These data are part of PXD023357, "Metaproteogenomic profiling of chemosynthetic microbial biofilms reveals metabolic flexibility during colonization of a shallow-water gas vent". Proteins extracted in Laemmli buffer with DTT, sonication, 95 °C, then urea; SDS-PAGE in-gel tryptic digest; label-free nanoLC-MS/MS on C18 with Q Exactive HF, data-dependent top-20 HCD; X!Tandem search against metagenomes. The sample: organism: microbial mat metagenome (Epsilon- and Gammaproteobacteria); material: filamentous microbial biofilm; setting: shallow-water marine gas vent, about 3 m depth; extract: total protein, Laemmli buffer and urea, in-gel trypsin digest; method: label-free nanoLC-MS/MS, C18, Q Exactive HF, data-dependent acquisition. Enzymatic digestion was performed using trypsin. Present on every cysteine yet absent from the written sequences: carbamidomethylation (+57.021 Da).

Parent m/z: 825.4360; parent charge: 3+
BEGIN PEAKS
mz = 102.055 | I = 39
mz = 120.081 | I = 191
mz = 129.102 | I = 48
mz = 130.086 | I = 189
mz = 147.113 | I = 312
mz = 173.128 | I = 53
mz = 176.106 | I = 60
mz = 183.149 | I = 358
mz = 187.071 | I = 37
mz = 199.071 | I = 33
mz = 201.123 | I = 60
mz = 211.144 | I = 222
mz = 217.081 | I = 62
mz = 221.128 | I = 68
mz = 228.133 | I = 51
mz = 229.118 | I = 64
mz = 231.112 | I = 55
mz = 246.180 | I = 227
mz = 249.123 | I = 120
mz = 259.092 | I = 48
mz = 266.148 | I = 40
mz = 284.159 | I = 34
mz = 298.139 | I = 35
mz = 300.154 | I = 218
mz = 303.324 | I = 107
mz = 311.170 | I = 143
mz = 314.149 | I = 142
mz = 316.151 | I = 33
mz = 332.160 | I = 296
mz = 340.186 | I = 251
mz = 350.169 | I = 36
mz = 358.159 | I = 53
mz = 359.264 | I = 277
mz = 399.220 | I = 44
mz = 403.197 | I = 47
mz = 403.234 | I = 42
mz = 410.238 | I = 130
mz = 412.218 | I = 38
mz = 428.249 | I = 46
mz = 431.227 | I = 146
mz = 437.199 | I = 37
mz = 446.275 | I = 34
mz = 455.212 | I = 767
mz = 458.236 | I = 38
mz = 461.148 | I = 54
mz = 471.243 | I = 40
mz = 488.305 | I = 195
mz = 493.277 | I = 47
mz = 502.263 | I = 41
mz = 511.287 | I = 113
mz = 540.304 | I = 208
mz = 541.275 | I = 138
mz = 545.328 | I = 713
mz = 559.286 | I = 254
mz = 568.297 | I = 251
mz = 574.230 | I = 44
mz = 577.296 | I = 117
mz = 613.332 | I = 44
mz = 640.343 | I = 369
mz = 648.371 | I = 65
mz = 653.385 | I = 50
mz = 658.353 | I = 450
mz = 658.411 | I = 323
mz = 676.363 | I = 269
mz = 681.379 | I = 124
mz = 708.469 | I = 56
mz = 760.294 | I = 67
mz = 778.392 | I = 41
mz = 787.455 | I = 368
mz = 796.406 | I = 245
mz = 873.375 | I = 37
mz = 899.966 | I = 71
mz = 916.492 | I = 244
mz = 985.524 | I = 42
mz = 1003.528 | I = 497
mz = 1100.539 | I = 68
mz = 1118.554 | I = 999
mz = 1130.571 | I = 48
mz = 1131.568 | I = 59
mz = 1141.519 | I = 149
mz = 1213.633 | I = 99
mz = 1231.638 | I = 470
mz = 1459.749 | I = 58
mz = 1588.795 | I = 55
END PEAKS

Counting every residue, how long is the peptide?
The peptide has 23 residues.

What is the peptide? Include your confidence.
FTTVAGVPIEDLLDSEEIGEIVK
ID confidence: near certain, 99%
Not ruled out: none in contention

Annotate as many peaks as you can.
{"102.055": "imm E", "120.081": "imm F", "129.102": "y1-H2O", "130.086": "y1-NH3", "147.113": "y1", "173.128": "int. TV-CO", "183.149": "int. PI-CO", "187.071": "int. GE", "199.071": "int. SE-H2O", "201.123": "int. TV", "211.144": "int. PI", "217.081": "int. SE", "221.128": "a2", "228.133": "int. VAG", "229.118": "int. DL", "231.112": "b2-H2O", "246.180": "y2", "249.123": "b2", "259.092": "int. EE", "298.139": "int. LDS-H2O", "300.154": "int. EIG", "316.151": "int. LDS", "332.160": "b3-H2O", "340.186": "int. PIE", "350.169": "b3", "358.159": "int. IED", "359.264": "y3", "399.220": "int. GEIV", "431.227": "b4-H2O", "455.212": "int. PIED", "461.148": "int. DSEE", "471.243": "int. IEDL", "488.305": "y4", "502.263": "y9(2+)", "545.328": "y5", "559.286": "b6-H2O", "568.297": "int. PIEDL", "577.296": "b6", "648.371": "a7", "658.353": "b7-H2O", "658.411": "y6", "676.363": "b7", "681.379": "int. PIEDLL", "787.455": "y7", "899.966": "y16(2+)", "916.492": "y8", "985.524": "y9-H2O", "1003.528": "y9", "1100.539": "y10-H2O", "1118.554": "y10", "1130.571": "b11", "1131.568": "b11+i", "1213.633": "y11-H2O", "1231.638": "y11", "1459.749": "y13", "1588.795": "y14"}

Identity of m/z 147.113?
Assignment for m/z 147.113: y1, i.e. the last residue (K), charge 1+.

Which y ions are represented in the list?
y1, y2, y3, y4, y5, y6, y7, y8, y9, y10, y11, y13, y14 and y16.

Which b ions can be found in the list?
b2, b3, b6, b7 and b11.

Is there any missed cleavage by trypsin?
Missed cleavages: none.